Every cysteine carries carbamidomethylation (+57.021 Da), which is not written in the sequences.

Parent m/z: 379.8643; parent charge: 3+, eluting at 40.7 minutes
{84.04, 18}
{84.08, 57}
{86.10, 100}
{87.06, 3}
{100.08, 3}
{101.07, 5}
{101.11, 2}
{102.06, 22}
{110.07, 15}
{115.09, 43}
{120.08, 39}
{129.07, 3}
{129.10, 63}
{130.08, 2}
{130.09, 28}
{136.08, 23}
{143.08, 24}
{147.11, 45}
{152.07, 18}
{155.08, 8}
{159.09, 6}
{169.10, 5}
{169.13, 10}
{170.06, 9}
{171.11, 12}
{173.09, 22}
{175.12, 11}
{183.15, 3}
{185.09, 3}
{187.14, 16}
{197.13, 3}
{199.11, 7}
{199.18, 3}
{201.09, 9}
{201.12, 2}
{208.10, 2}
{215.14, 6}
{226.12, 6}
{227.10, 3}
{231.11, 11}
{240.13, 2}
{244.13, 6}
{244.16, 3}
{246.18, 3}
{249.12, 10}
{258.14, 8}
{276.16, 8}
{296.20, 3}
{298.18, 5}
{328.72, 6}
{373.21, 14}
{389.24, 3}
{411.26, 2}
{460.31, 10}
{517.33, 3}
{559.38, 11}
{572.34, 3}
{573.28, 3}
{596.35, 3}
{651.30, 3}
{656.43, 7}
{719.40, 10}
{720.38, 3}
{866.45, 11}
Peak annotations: 147.11 (y(1)), 276.16 (y(2)), 389.24 (y(3)), 517.33 (y(4)), 719.40 (y(6)), 866.45 (y(7)), 143.08 (b(2)), 129.10 (y(1)-H2O), 130.09 (y(1)-NH3), 258.14 (y(2)-H2O), 115.09 (a(2)), 244.13 (a(3)), 173.09 (int. AE-CO), 201.09 (int. AE), 84.04 (immonium E-H2O), 84.08 (immonium K-NH3), 86.10 (immonium L/I), 101.11 (immonium K), 102.06 (immonium E), 120.08 (immonium F)
Suggested sequence: AAEFSDKLEK (prob. 99%)
Mods: none
Calculated monoisotopic mass: 1136.5714 Da
Precursor mass error: -0.2 ppm
Explained intensity: 64%
Backbone bonds with an ion: 7 of 9
Protein match: Complement C3 (C3, A0A674GPZ0)
Location: 684-693

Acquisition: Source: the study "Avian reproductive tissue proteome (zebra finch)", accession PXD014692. Sample: Taeniopygia guttata. The sample: run type: fraction series; extract: RIPA buffer protein extract, SDS-PAGE in-gel tryptic digest. Digestion was done with trypsin. MS/MS on Q Exactive, fragmentation by HCD.